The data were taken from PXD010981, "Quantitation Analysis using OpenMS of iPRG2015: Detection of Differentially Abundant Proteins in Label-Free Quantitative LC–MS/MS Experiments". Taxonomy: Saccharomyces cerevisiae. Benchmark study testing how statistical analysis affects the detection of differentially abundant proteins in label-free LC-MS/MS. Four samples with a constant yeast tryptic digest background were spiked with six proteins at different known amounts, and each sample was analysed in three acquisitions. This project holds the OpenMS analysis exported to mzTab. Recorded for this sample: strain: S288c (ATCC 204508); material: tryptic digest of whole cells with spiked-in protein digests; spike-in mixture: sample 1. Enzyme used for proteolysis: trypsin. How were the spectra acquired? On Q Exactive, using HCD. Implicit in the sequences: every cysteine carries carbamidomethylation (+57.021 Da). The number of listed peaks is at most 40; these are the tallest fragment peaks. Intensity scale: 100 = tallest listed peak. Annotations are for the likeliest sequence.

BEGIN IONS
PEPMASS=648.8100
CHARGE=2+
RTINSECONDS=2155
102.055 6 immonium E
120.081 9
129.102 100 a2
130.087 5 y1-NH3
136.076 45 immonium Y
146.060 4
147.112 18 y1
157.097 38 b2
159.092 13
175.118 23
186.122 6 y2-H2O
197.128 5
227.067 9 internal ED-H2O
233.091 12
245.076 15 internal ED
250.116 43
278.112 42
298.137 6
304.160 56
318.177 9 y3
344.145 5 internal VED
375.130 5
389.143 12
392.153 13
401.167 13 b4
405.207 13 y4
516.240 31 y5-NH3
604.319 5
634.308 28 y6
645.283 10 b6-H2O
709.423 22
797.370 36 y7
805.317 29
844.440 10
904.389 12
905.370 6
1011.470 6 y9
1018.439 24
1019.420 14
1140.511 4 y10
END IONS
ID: GVEDVYTQSNGK (firm, 99%)
PTMs: none; Molecular formula: C54H85N15O22; Calculated mass: 1295.5994 Da; Mass error: +4.7 ppm; Matched intensity: 52%; Cleavages seen: 8 of 11; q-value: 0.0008; Protein: Small ribosomal subunit protein uS5 (RPS2, P25443); Organism: Saccharomyces cerevisiae; Cleavage: one end was not made by the enzyme; Order not fixed by the main ion series: G1-V2, T7-Q8, N10-G11